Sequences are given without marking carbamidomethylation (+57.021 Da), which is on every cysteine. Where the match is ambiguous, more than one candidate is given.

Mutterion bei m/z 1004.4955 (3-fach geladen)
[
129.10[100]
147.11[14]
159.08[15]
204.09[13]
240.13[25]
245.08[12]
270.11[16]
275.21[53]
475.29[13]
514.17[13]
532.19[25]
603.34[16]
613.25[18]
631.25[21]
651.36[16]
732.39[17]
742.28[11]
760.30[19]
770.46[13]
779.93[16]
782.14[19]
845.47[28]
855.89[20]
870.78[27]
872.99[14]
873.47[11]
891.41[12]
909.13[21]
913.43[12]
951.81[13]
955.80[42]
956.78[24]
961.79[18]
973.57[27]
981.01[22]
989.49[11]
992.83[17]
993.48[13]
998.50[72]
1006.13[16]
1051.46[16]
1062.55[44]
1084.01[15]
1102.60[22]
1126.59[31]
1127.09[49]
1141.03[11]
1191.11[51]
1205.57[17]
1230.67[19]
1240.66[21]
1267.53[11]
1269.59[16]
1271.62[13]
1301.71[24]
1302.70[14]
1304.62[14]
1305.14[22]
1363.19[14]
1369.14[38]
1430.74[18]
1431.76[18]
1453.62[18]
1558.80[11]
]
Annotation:
147.11  y_1
275.21  y_2
475.29  y_4
603.34  y_5
732.39  y_6
845.47  y_7
973.57  y_8
1102.60  y_9
1230.67  y_10
1301.71  y_11
651.36  y_11²⁺
1430.74  y_12
779.93  y_13²⁺
872.99  y_15²⁺
981.01  y_17²⁺
1062.55  y_18²⁺
1126.59  y_19²⁺
1191.11  y_20²⁺
1240.66  y_21²⁺
951.81  y_24³⁺
159.08  b_2
532.19  b_5
631.25  b_6
760.30  b_7
1051.46  b_9
1267.53  b_11
1453.62  b_13
855.89  b_15²⁺
891.41  b_16²⁺
1084.01  b_19²⁺
1304.62  b_23²⁺
1369.14  b_24²⁺
129.10  y_1-H2O
270.11  b_3-H2O
514.17  b_5-H2O
613.25  b_6-H2O
742.28  b_7-H2O
998.50  precursor-H2O³⁺
245.08  internal ED
1127.09  y_19²⁺ M+1
Putative peptide: GTEDEVEKYSESVKEAQEKLEQAEKK
Chance of being right: 0.99
Other contenders: none in contention
Molecular formula: C127H207N33O51; Monoisotopic mass: 3010.4619 Da; Precursor error: +0.9 ppm; Share of listed intensity explained: 70%; Bonds covered: 20 of 25; Organism: Homo sapiens; Observed mass: 3010.465 Da; Residues whose order the peaks leave open: G1-T2, E3-E5, S10-E11, S12-V13

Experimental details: Source organism: Homo sapiens. Sample conditions: run type: fraction series; material: ureter tissue; clinical group: healthy; extract: whole tissue protein extract, OFFGel isoelectric focusing prefractionation, tryptic digest; method: Q Exactive, 120 min reversed-phase gradient, DDA; fraction: OFFGel fraction 2. Digestion: trypsin. Fragmentation was done with HCD.